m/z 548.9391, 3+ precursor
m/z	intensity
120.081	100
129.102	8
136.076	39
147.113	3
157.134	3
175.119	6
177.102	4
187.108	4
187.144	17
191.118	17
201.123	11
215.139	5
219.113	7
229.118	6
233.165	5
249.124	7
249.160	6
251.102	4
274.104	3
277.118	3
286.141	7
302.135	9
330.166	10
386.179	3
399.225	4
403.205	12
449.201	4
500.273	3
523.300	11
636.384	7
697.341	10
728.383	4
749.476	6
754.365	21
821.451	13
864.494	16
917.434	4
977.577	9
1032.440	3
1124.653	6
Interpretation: TLDIGLDYGFFNNR - near certain
Modified residues: none; Molecular formula: C75H109N19O23; Precursor error: +0.7 ppm; Bond coverage: 8 of 13; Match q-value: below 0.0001
Fragment matches: 175.119 = y1, 403.205 = y3, 697.341 = y5, 754.365 = y6, 917.434 = y7, 215.139 = b2, 330.166 = b3, 500.273 = b5, 728.383 = b7, 386.179 = y3-NH3, 187.144 = a2, 201.123 = LD-CO internal, 229.118 = LD internal, 286.141 = DIG internal, 399.225 = LDIG internal, 449.201 = GLDY internal, 120.081 = immonium F, 136.076 = immonium Y
Further peaks fit a co-eluting peptide: FASDVFIDLLGYRK (3+), giving 147.113 = y1, 219.113 = b2, 523.300 = y4, 636.384 = y5, 864.494 = y7, 977.577 = y8, 1124.653 = y9

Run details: Taxonomy: Maribacter sp. MAR_2009_72. Experimental condition: strain: MAR_2009_72 (DSM 29384); material: cells; medium: HaHa_100V with 0.3 g/L casamino acids; treatment: galactose; dose: 2 g/L; time: harvest at OD600 0.25. The digestion used trypsin. Instrument and fragmentation method: Q Exactive HF, HCD.